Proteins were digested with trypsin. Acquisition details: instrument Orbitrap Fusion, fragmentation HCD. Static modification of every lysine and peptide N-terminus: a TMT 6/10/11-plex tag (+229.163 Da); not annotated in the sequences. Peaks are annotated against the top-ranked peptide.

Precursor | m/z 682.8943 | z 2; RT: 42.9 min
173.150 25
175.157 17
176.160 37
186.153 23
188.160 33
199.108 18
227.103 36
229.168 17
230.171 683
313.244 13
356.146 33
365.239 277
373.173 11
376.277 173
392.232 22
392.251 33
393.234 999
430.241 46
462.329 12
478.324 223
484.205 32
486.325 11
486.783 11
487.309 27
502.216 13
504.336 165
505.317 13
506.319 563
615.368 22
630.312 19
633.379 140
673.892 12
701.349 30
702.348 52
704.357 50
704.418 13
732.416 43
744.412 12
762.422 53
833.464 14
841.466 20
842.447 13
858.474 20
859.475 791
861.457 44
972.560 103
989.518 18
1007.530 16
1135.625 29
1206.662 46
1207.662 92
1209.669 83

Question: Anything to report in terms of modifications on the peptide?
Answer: No modification to report.

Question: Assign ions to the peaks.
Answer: 199.108 -> PE-CO internal, 227.103 -> PE internal, 230.171 -> cleaved tag, 356.146 -> PEE internal, 365.239 -> a1, 376.277 -> y1, 393.234 -> b1, 430.241 -> y5²⁺, 478.324 -> a2, 484.205 -> PEEQ internal, 486.325 -> y2-H2O, 486.783 -> y6²⁺, 487.309 -> y2-NH3, 504.336 -> y2, 506.319 -> b2, 615.368 -> y3-H2O, 633.379 -> y3, 673.892 -> precursor-H2O²⁺, 704.418 -> a4, 732.416 -> b4, 744.412 -> y4-H2O, 762.422 -> y4, 833.464 -> a5, 841.466 -> y5-H2O, 842.447 -> y5-NH3, 859.475 -> y5, 861.457 -> b5, 972.560 -> y6, 989.518 -> b6

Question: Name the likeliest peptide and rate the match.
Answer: YIPEEQK
Probability: 99%

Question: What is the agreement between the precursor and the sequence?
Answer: Calculation gives m/z 682.8949, hence an error of -0.9 ppm.

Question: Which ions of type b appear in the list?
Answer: b1, b2, b4, b5 and b6.

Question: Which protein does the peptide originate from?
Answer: Calpain-A (CalpA, Q11002), residues 348 to 354.

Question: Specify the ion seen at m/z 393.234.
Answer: The ion b1 gives the peak at m/z 393.234; it corresponds to the first residue (Y), charge 1+.